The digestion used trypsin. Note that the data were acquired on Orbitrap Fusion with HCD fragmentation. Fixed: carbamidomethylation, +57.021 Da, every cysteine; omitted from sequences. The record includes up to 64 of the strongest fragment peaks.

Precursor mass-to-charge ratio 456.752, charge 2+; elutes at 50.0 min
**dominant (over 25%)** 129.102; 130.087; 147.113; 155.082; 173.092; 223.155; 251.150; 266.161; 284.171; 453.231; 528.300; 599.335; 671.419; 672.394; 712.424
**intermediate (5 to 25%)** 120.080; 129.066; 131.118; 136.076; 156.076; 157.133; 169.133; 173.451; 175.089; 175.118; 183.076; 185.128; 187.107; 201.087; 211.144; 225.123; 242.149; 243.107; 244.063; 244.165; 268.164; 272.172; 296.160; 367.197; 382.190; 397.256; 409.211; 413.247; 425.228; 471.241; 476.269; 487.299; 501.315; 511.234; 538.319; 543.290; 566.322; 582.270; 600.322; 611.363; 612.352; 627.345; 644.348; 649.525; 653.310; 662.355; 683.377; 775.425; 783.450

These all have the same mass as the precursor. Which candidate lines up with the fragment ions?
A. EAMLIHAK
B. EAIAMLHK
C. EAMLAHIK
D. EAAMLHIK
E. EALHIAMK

Answer: B

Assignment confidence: confident
Interpreted peaks:
- y1, 147.113
- y2, 284.171
- y3, 397.256
- y4, 528.300
- y5, 599.335
- y6, 712.424
- y7, 783.450
- b2, 201.087
- y1-H2O, 129.102
- y1-NH3, 130.087
- y2-H2O, 266.161
- b2-H2O, 183.076
- b3-H2O, 296.160
- b4-H2O, 367.197
- a2, 173.092
- internal MLH, 382.190
- internal AMLH, 453.231